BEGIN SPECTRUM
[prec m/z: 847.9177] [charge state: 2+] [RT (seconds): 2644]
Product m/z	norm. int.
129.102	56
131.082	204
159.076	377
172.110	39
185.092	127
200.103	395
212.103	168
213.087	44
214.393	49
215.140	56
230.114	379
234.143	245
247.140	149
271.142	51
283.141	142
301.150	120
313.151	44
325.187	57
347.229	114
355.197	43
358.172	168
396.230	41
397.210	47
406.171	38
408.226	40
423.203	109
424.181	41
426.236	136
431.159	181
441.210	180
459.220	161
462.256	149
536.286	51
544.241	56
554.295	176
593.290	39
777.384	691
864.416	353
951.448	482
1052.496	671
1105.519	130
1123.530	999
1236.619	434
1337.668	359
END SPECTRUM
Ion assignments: 234.143 is y2 +SK; 347.229 is y3 +I; 462.256 is y4 +D; 593.290 is y5 +M; 777.384 is y7 +PS; 864.416 is y8 +S; 951.448 is y9 +S; 1052.496 is y10 +T; 1123.530 is y11 +A; 1236.619 is y12 +L; 1337.668 is y13 +T; 159.076 is b2 +SA; 230.114 is b3 +A; 358.172 is b4 +Q; 459.220 is b5 +T; 129.102 is y1-H2O; 1105.519 is y11-H2O; 212.103 is b3-H2O; 441.210 is b5-H2O; 554.295 is b6-H2O; 131.082 is a2; 172.110 is int AQ-CO; 185.092 is int SP; 200.103 is int AQ; 215.140 is int TL; 271.142 is int AAQ; 283.141 is int AQT-H2O; 301.150 is int AQT; 431.159 is int PSMD; 544.241 is int PSMDI
Best match: SAAQTLATSSPSMDISK
Match probability: 99%
Mods: none
Matched intensity: 90%
Backbone bonds with an ion: 13 of 16
Neutral mass: 1693.821 Da
Order taken from the database: S1-A2, P11-S12, S16-K17

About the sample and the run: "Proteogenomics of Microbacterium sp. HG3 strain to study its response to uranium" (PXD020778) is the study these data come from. The sample was prepared from Microbacterium sp. Sample conditions: strain: HG3. Protease for the digest: trypsin. Data were collected on Q Exactive HF.